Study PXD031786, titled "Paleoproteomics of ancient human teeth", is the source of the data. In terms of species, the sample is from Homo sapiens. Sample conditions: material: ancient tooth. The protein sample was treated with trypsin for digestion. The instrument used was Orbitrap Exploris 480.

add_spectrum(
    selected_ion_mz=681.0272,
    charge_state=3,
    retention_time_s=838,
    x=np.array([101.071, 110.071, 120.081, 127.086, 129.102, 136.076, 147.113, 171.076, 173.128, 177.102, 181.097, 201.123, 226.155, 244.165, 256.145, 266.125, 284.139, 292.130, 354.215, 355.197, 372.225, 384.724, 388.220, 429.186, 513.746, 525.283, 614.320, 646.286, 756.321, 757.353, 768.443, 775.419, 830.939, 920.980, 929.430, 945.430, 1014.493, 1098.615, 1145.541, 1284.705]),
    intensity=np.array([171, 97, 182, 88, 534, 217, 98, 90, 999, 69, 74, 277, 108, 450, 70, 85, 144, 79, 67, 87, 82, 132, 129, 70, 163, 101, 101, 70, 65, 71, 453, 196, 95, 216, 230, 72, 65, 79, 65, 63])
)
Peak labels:
147.113 y1
244.165 y2
372.225 y3
768.443 y6
384.724 y6++
1098.615 y9
1284.705 y10
775.419 y12++
920.980 y14++
614.320 y14+++
201.123 b2
1014.493 b8
1145.541 b9
129.102 y1-H2O
226.155 y2-H2O
354.215 y3-H2O
355.197 y3-NH3
830.939 y13-NH3++
173.128 a2
256.145 internal PW-CO
266.125 internal QH
284.139 internal PW
292.130 internal YQ
429.186 internal YQH
525.283 internal PWIQ
101.071 immonium Q
110.071 immonium H
136.076 immonium Y
Top hit: TVYQHQK[Carboxymethyl]AMKPWIQPK, 75%
Observed mass: 2040.060 Da